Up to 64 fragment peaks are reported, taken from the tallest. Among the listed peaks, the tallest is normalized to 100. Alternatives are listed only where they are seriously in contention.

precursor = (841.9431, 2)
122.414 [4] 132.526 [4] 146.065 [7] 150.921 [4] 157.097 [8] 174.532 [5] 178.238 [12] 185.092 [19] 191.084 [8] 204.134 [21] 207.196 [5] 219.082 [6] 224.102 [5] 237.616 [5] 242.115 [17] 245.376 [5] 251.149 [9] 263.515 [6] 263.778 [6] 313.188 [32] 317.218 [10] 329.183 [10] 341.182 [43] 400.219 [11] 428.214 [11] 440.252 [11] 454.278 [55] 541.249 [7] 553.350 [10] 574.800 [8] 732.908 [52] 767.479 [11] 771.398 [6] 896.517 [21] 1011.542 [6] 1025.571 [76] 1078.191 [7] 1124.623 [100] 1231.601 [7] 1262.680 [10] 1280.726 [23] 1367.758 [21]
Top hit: MSPSGVVEETLVHIGK
How sure: confident
Mods: none | Calculated mass: 1681.8709 Da | Share of listed intensity explained: 76% | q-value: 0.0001 | Protein's organism: Trichoplusia ni | Observed mass: 1681.872 Da | Order not shown by the fragments: M1-S2, G5-V6, T10-L11, G15-K16
Peak assignments:
122.414 [4][unknown] 132.526 [4][unknown] 146.065 [7][unknown] 150.921 [4][unknown] 157.097 [8][internal GV] 174.532 [5][unknown] 178.238 [12][unknown] 185.092 [19][internal SP] 191.084 [8][a2] 204.134 [21][y2] 207.196 [5][unknown] 219.082 [6][b2] 224.102 [5][internal PSG-H2O] 237.616 [5][unknown] 242.115 [17][internal PSG] 245.376 [5][unknown] 251.149 [9][internal HI] 263.515 [6][unknown] 263.778 [6][unknown] 313.188 [32][unknown] 317.218 [10][y3] 329.183 [10][unknown] 341.182 [43][internal PSGV] 400.219 [11][unknown] 428.214 [11][unknown] 440.252 [11][y8-NH3++] 454.278 [55][y4] 541.249 [7][b6-H2O] 553.350 [10][y5] 574.800 [8][unknown] 732.908 [52][y14++] 767.479 [11][y7] 771.398 [6][unknown] 896.517 [21][y8] 1011.542 [6][unknown] 1025.571 [76][y9] 1078.191 [7][unknown] 1124.623 [100][y10] 1231.601 [7][unknown] 1262.680 [10][unknown] 1280.726 [23][y12] 1367.758 [21][y13]

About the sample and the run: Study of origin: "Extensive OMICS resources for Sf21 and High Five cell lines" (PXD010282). Organisms in this study: Spodoptera frugiperda and Trichoplusia ni. Sample details: strain: High Five; material: cells; extract: tryptic peptides, high pH reversed-phase prefractionated; method: MaxQuant Andromeda peak list, HCD FTMS. Proteolysis: trypsin. Multiply charged fragments may be listed at their singly charged m/z, since the data were charge-deconvoluted.